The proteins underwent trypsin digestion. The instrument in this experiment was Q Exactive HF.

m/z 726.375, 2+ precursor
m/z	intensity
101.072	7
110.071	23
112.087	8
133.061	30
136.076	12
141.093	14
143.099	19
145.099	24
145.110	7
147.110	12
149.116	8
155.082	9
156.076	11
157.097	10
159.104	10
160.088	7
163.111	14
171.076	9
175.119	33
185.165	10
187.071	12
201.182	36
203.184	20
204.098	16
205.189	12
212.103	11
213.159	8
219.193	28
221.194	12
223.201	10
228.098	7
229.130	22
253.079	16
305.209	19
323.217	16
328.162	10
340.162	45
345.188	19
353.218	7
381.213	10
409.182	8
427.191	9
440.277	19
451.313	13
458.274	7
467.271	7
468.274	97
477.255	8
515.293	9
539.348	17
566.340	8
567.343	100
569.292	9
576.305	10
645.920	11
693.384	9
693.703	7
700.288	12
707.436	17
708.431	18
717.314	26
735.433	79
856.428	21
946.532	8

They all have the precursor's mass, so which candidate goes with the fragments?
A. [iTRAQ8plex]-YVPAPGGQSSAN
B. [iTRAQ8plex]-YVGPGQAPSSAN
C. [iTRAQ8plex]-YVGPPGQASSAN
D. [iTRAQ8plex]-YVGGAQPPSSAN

A, namely [iTRAQ8plex]-YVPAPGGQSSAN. Counting the matched b and y ions gives 7 for A, 4 for B, 4 for C and 4 for D.

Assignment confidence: 99%
Fragment ions: imm Q at 101.072, y1 at 133.061, imm Y at 136.076, y2-17 at 187.071, y2 at 204.098, int(PGG) at 212.103, int(PGGQ) at 340.162, int(PGGQS) at 427.191, a1 at 440.277, b1 at 468.274, a2 at 539.348, b2 at 567.343, y8-17 at 700.288, a4 at 707.436, y8 at 717.314, b4 at 735.433, b7 at 946.532